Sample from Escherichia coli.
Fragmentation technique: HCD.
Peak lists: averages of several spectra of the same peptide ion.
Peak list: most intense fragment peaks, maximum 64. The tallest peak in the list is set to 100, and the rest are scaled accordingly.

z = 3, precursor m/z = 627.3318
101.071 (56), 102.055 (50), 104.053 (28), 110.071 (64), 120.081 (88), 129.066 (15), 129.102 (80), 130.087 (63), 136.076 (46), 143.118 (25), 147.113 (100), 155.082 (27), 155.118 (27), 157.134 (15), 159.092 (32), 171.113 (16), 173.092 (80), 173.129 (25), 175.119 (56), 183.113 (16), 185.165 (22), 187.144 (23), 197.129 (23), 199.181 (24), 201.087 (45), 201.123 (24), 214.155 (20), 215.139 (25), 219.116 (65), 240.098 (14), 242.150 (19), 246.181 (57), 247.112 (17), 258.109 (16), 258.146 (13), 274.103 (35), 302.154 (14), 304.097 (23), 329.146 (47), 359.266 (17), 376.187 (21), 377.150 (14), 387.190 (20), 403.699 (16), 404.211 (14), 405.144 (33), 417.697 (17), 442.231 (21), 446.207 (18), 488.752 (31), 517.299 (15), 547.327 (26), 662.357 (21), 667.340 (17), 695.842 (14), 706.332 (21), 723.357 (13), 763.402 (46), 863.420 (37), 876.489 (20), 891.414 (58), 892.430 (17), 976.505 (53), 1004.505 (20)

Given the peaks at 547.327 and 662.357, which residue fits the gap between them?
gap=115.030; residue=aspartate (D); residue mass=115.027

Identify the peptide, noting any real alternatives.
AEQLIEQGIITDGMIVK with a sodium ion in place of a proton (+21.982 Da) (unlocalised) [99%]

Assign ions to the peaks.
147.113 y1, 173.092 a2, 129.102 y1-H2O, 130.087 y1-NH3, 891.414 b8, 246.181 y2, 101.071 immonium Q, 976.505 a9, 102.055 immonium E, 329.146 b3, 763.402 y7, 201.087 b2, 863.420 a8, 274.103 int TDG, 405.144 int TDGM, 104.053 immonium M, 547.327 y5, 304.097 int DGM, 662.357 y6, 442.231 b4, 387.190 int ITDG, 1004.505 b9, 876.489 y8, 892.430 b8 iso1, 359.266 y3, 302.154 int GMI

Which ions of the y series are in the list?
y1, y2, y3, y5, y6, y7 and y8.